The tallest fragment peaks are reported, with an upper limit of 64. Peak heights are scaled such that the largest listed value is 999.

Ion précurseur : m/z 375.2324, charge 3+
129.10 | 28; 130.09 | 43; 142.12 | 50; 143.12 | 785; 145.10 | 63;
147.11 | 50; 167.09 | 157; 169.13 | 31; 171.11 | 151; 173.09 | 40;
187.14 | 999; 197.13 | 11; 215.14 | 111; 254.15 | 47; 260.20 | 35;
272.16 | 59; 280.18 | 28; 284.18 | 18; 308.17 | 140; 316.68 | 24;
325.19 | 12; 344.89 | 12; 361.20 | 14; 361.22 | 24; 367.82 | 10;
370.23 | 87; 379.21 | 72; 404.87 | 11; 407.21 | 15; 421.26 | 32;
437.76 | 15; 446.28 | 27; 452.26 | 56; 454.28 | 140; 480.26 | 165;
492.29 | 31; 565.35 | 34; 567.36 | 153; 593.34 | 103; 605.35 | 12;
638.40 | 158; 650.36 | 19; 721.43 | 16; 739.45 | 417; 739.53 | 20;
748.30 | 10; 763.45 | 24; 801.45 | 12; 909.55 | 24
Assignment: TLGITALH[Carbamidomethyl]IK
Chance of being right: 90%
Modified residues: carbamidomethylation on H8
Molecular formula: C51H90N14O14
Theoretical neutral mass: 1122.6761 Da
Precursor mass error: -0.6 ppm
Share of listed intensity explained: 86%
Cleavages seen: 8 of 9
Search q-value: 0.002
Species: Trichoplusia ni
Measured neutral mass: 1122.675 Da
Order taken from the database: T1-L2
Assigned peaks:
147.11,y1+
260.20,y2+
454.28,y3+
567.36,y4+
284.18,y4++
638.40,y5+
739.45,y6+
370.23,y6++
909.55,y8+
215.14,b2+
272.16,b3+
129.10,y1-H2O+
130.09,y1-NH3+
721.43,y6-H2O+
361.22,y6-H2O++
446.28,y8-H2O++
197.13,b2-H2O+
254.15,b3-H2O+
187.14,a2+
143.12,LG-CO internal
145.10,TA-CO internal
171.11,LG internal
173.09,TA internal
280.18,LH[Carbamidomethyl]-CO internal
308.17,LH[Carbamidomethyl] internal
379.21,ALH[Carbamidomethyl] internal
421.26,LH[Carbamidomethyl]I internal
480.26,TALH[Carbamidomethyl] internal
492.29,ALH[Carbamidomethyl]I internal

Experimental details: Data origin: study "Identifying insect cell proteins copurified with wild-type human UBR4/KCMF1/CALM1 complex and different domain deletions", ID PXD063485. Source species: Trichoplusia ni. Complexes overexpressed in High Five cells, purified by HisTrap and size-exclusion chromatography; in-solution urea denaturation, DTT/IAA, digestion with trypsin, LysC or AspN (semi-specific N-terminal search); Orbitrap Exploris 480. Sample conditions: strain: High Five cells; material: purified recombinant human UBR4/KCMF1/CALM1 complex with copurified insect proteins; extract: HisTrap affinity and size-exclusion purification. The peptides result from digestion with trypsin. The instrument in this experiment was Orbitrap Exploris 480; ions were fragmented by HCD.